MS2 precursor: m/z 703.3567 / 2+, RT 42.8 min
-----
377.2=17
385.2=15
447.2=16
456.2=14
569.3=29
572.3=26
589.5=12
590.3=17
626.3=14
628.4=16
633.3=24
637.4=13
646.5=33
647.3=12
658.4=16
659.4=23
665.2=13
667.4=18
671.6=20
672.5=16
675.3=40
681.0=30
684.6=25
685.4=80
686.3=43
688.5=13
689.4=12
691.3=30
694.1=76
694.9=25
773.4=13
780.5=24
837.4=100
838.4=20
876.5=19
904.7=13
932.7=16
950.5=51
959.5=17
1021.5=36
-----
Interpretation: VGEVALGFWGQDK (high, 99%)
Monoisotopic mass: 1404.7038 Da
Precursor error: -3.5 ppm
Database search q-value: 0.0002
Neutral mass: 1404.699 Da
Ions assigned:
447.2 y4+
633.3 y5+
780.5 y6+
837.4 y7+
950.5 y8+
1021.5 y9+
385.2 b4+
456.2 b5+
569.3 b6+
626.3 b7+
773.4 b8+
959.5 b9+
694.1 prec-H2O++
838.4 y7+ isotope

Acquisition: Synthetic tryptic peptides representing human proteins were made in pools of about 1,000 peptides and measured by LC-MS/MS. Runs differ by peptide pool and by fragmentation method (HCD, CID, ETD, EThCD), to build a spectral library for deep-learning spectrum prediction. Recorded for this sample: run type: standard; material: synthetic tryptic peptide pool. Peptides were fragmented with CID and the spectra were recorded on Orbitrap Fusion ETD. Fragment tolerance: 0.5 m/z. Sample: chemically synthesised peptides.